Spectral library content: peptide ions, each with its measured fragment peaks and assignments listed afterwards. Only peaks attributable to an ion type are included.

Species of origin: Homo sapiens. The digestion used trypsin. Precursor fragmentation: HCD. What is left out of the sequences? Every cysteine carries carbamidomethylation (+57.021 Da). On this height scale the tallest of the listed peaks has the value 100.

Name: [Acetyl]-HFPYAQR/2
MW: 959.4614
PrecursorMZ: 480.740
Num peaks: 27
110.072 32 immonium H
120.081 3 immonium F
136.076 3 immonium Y
152.082 54 a1
158.093 2 y1-NH3
175.119 12 y1
180.077 100 b1
200.103 3 int AQ
233.128 7 int PY-CO
261.123 7 int PY
286.151 3 y2-NH3
299.148 1 a2
303.177 1 y2
309.133 3 b2-H2O
317.668 2 y5(2+)
327.145 10 b2
332.161 4 int PYA
357.186 2 y3-NH3
374.213 5 y3
460.220 3 int PYAQ
471.735 3 parent-H2O(2+)
520.254 1 y4-NH3
537.279 5 y4
617.305 8 y5-NH3
634.331 87 y5
764.377 5 y6-NH3
781.399 42 y6
Match probability: 99%

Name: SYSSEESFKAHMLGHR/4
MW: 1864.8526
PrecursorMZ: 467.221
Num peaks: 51
110.072 6 immonium H
120.081 3 immonium F
136.076 30 immonium Y
147.077 12 int SS-CO
157.061 5 int SS-H2O
175.072 8 int SS
175.119 12 y1
189.087 6 int SE-CO
195.088 1 int GH
199.072 3 int SE-H2O
209.103 2 int AH
217.082 6 int SE
223.108 100 a2
231.098 2 int EE-CO
241.082 2 int EE-H2O
251.103 9 b2
259.093 2 int EE
276.171 3 int FK
286.104 8 int SSE-H2O
304.113 2 int SSE
307.166 2 y5(2+)
312.177 2 y2
328.114 2 int SEE-H2O
340.144 1 int AHM
346.128 2 int SEE
352.174 1 y3-NH3
369.199 16 y3
375.695 5 y6(2+)
411.214 3 y7(2+)
434.242 2 int SFKA
475.260 8 y8(2+)
481.240 2 y12(3+)
482.285 19 y4
510.248 7 y13(3+)
539.261 8 y14(3+)
539.594 11 y14(3+) 13C
548.797 7 y9(2+)
592.312 19 y10(2+)
613.325 18 y5
647.828 7 y11-H2O(2+)
648.328 9 y11-H2O(2+) 13C
656.833 18 y11(2+)
712.349 7 y12-H2O(2+)
712.849 7 y12-H2O(2+) 13C
721.354 19 y12(2+)
750.383 15 y6
764.873 7 y13(2+)
765.372 7 y13(2+) 13C
808.392 3 y14(2+)
821.420 16 y7
949.518 4 y8
Match probability: 99%